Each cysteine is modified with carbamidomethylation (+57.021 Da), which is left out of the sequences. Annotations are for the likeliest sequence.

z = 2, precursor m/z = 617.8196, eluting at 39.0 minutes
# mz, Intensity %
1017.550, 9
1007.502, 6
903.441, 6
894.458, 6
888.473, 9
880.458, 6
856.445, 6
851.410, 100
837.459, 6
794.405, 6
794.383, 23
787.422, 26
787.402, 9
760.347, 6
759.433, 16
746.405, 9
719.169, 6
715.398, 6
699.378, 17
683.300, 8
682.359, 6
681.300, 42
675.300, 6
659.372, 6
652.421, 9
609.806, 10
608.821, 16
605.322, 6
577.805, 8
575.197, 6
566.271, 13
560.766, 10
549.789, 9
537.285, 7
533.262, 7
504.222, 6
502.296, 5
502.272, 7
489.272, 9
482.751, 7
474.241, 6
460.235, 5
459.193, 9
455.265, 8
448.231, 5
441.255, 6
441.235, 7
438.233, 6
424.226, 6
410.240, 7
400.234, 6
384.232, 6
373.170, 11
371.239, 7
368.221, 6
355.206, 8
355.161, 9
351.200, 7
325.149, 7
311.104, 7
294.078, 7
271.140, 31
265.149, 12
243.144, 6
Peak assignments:
mz,ion
851.410,y7
681.300,y5
271.140,b3
794.383,y6
608.821,precursor-H2O++
566.271,y4
371.239,y3-CH4SO
482.751,y8++
243.144,a3
474.241,y8-NH3++
424.226,b5-NH3
Putative peptide: VGNLGLDMM[+15.9949]LR
P(correct): 0.65
Not ruled out: VGNLGLDM[+15.9949]MLR (0.35)
Source protein: Glutamate--cysteine ligase (CCNA_03527, A0A0H3CDJ0)
Location: 164-174
Taxon: Caulobacter vibrioides
Measured neutral mass: 1233.625 Da

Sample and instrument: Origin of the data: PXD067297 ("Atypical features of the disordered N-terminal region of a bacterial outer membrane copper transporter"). This sample is of Caulobacter vibrioides NA1000 origin. The digest was prepared with trypsin. Recorded on timsTOF Pro.